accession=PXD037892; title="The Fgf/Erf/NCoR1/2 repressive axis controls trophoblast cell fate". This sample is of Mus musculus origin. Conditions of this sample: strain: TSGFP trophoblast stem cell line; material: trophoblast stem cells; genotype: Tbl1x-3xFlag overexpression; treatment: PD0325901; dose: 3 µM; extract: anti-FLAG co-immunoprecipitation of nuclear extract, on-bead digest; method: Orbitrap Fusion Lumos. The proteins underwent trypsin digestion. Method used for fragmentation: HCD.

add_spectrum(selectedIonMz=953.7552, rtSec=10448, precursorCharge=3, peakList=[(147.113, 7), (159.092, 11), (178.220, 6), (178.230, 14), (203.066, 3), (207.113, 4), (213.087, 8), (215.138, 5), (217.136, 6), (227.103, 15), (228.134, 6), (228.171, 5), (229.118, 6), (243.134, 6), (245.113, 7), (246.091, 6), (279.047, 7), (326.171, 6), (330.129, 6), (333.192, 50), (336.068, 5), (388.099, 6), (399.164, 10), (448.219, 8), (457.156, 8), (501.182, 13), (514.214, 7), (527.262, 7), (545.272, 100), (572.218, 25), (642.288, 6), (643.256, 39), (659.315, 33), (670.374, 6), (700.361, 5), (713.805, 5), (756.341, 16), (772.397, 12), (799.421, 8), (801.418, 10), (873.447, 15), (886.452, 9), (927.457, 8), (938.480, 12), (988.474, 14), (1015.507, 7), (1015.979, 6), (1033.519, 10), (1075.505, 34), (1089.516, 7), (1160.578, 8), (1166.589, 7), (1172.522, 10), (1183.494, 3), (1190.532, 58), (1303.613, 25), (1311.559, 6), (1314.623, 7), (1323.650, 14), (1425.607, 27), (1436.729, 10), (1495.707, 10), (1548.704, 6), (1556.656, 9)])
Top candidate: VKAEELESFC[+45.9877]EGGMLDSDTLNPDWK
Certainty: secure, 99%
Modifications: methylthio (MMTS) blocking on C10 | Theoretical neutral mass: 2858.2449 Da | Precursor error: -0.4 ppm | Bond coverage: 18 of 24 | Source protein: SR-related and CTD-associated factor 4 (Scaf4, Q7TSH6) | Protein positions: 668-692 | Species: Mus musculus | Observed mass: 2858.244 Da | Order not fixed by the main ion series: V1-K2, A3-L6, C10-E11
Identified fragments:
545.27 y4
1190.53 y10
333.19 y2
1075.51 y9
659.32 y5
1425.61 b13
1303.61 y11
873.45 y7
988.47 y8
772.40 y6
159.09 immonium W
1172.52 y10-H2O
1033.52 b9
399.16 int. PDW
1556.66 b14
886.45 b8
213.09 int. PD
799.42 b7
448.22 y3
279.05 int. C[+45.9877]E
147.11 y1
527.26 y4-H2O
1015.51 b9-H2O
1548.70 y14
642.29 y5-NH3
228.13 int. LN
670.37 b6
1311.56 b11
243.13 int. EL
246.09 int. GGM
229.12 int. LD
330.13 int. AEE
215.14 int. TL
228.17 b2
336.07 int. C[+45.9877]EG
203.07 int. DS